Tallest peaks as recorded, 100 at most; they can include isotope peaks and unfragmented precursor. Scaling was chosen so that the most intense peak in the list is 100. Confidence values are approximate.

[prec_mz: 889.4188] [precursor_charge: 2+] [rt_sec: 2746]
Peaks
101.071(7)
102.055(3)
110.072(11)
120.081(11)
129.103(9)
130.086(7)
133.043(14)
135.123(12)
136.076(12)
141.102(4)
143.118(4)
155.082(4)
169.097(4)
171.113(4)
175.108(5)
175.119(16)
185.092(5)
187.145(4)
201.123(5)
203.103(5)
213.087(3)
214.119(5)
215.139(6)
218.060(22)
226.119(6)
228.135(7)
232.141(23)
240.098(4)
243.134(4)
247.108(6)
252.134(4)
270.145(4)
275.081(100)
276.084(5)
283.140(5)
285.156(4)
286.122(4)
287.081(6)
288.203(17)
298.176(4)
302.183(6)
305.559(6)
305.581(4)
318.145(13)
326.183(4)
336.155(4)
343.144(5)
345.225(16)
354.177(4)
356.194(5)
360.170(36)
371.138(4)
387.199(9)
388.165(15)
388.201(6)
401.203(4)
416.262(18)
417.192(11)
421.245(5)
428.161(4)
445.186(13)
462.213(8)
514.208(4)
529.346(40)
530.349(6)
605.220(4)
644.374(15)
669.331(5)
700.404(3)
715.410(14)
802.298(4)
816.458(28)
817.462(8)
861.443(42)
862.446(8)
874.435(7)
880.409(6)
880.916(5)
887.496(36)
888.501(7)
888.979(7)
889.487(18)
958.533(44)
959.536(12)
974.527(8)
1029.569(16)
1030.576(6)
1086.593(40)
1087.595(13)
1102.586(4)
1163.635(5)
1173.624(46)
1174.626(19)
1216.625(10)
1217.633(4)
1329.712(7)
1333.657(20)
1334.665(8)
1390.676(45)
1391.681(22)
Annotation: y1 +R = 175.119, y2 +G = 232.141, y3 +L = 345.225, y4 +A = 416.262, y5 +L = 529.346, y6 +D = 644.374, y7 +A = 715.410, y8 +T = 816.458, y9 +A = 887.496, y10 +A = 958.533, y11 +A = 1029.569, y12 +G = 1086.593, y13 +S = 1173.624, y14 +C(+57.02) = 1333.657, y15 +G = 1390.676, b2 +C(+57.02)G = 218.060, b3 +G = 275.081, b4 +L = 388.165, b5 +G = 445.186, b6 +C(+57.02) = 605.220, b9-H2O = 802.298, a1 = 133.043, a4 = 360.170, a5 = 417.192, parent-H2O^2+ = 880.409, internal GL-CO = 143.118, internal GL = 171.113, internal AAA = 214.119, internal GGL = 228.135, internal GGLG = 285.156, internal TADL = 401.203, b3 M+1 = 276.084, y5 M+1 = 530.349, y8 M+1 = 817.462, parent-H2O^2+ M+1 = 880.916, y9 M+1 = 888.501, y10 M+1 = 959.536, y11 M+1 = 1030.576, y12 M+1 = 1087.595, y13 M+1 = 1174.626, y14 M+1 = 1334.665, y15 M+1 = 1391.681
Hits: {"C(+57.02)GGLGC(+57.02)SGAAATADLALGR": "99%"}
Modifications: carbamidomethylation on C1 and carbamidomethylation on C6 | Chemical formula: C70H120N24O26S2 | Precursor mass error: -0.9 ppm | Intensity explained: 66% | Bonds covered: 17 of 18 | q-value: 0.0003 | Taxon: Mus musculus | Precursor neutral mass: 1776.823 Da | Residues the ladder does not order: C1-G2

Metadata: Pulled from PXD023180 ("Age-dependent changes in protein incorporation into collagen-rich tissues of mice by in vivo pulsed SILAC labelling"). Derived from Mus musculus. The sample: treatment: pulsed SILAC heavy lysine diet. Proteolysis: trypsin. MS2 fragmentation method: HCD.